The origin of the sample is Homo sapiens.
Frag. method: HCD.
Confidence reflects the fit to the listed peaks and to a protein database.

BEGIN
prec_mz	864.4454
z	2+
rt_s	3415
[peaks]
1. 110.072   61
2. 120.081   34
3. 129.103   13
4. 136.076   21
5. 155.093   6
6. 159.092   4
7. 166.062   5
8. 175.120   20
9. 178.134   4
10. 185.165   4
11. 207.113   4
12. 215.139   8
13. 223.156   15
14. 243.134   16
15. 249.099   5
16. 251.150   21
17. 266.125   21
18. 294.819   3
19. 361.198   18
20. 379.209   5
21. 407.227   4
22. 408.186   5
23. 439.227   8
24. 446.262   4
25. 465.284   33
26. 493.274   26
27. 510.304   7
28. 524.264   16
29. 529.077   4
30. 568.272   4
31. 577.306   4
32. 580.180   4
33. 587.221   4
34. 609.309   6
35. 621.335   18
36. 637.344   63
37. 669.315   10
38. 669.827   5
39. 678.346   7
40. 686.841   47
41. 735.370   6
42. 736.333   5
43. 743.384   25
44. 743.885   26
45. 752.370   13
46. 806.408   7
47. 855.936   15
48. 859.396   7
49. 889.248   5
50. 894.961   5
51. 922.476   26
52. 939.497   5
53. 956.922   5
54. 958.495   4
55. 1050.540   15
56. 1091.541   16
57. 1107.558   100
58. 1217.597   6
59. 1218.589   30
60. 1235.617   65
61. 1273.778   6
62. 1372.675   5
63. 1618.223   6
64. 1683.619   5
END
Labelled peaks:
- immonium H, 110.072
- immonium Y, 136.076
- immonium W, 159.092
- y1, 175.120
- a2, 215.139
- int. LH-CO, 223.156
- b2, 243.134
- int. LH, 251.150
- int. HQ, 266.125
- y2, 361.198
- int. LHQ, 379.209
- a4, 465.284
- b4, 493.274
- y3, 524.264
- y10-H2O²⁺, 609.309
- b5, 621.335
- y4, 637.344
- y11²⁺, 686.841
- y12²⁺, 743.384
- y12²⁺ iso1, 743.885
- y5, 752.370
- b7, 806.408
- p-NH3²⁺, 855.936
- y7, 922.476
- y8, 1050.540
- b10, 1091.541
- y9, 1107.558
- y10-H2O, 1217.597
- y10-NH3, 1218.589
- y10, 1235.617
- y11, 1372.675
Peptide call: LELHQGQGLDIYWR (99%)
Modifications: none
Molecular formula: C79H118N22O22
Mass error: -1.7 ppm
Bonds covered: 11 of 13
From protein: Geranylgeranyl pyrophosphate synthase (GGPS1, O95749)
Position in protein: 120-133
Neutral mass: 1726.876 Da
Residues the ladder does not order: L1-E2, G8-L9